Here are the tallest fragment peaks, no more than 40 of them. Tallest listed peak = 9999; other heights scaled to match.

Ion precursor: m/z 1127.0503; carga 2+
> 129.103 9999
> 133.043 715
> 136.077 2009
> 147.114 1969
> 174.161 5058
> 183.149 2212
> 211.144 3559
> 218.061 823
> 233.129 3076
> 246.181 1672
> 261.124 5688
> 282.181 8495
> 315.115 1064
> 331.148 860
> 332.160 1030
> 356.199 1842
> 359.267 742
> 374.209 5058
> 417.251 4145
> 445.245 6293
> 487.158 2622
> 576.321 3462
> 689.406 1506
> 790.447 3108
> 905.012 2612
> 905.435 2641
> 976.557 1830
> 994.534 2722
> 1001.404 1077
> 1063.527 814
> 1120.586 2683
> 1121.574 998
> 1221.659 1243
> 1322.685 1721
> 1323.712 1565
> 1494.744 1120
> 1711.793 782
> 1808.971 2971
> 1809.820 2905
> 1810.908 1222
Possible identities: {"YPLAPGC[+57.0215]GDTTGSSVTLGC[+57.0215]LVK": "99%"}
Modified residues: carbamidomethylation on C7 and carbamidomethylation on C19; Formula: C96H157N25O33S2; Explained intensity: 75%; Bonds covered: 15 of 21; Cleavage: one end was not made by the enzyme; Residues the ladder does not order: Y1-P2, G6-C7, G8-D9, G12-S13, S14-V15, G18-C19
Fragment matches:
> 129.103 9999 = y1-H2O
> 133.043 715 = imm. C(cam)
> 136.077 2009 = imm. Y
> 147.114 1969 = y1
> 174.161 5058 = ?
> 183.149 2212 = PL-CO internal
> 211.144 3559 = PL internal
> 218.061 823 = GC[+57.0215] internal
> 233.129 3076 = a2
> 246.181 1672 = y2
> 261.124 5688 = b2
> 282.181 8495 = PLA internal
> 315.115 1064 = PGC[+57.0215] internal
> 331.148 860 = ?
> 332.160 1030 = ?
> 356.199 1842 = b3-H2O
> 359.267 742 = y3
> 374.209 5058 = b3
> 417.251 4145 = a4
> 445.245 6293 = b4
> 487.158 2622 = PGC[+57.0215]GD internal
> 576.321 3462 = y5
> 689.406 1506 = y6
> 790.447 3108 = y7
> 905.012 2612 = ?
> 905.435 2641 = ?
> 976.557 1830 = y9
> 994.534 2722 = ?
> 1001.404 1077 = ?
> 1063.527 814 = ?
> 1120.586 2683 = y11
> 1121.574 998 = ?
> 1221.659 1243 = y12
> 1322.685 1721 = y13
> 1323.712 1565 = ?
> 1494.744 1120 = y15
> 1711.793 782 = y17
> 1808.971 2971 = ?
> 1809.820 2905 = ?
> 1810.908 1222 = ?

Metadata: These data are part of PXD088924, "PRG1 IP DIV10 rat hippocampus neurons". Sample species: Rattus norvegicus. Sample conditions: material: primary hippocampal neurons, immunoprecipitate; time: 10 days in vitro. Protease used: trypsin. The mass spectrometer used for acquisition was Q Exactive HF-X. Where isotope peaks gave a fragment's charge, it was converted to its singly charged m/z.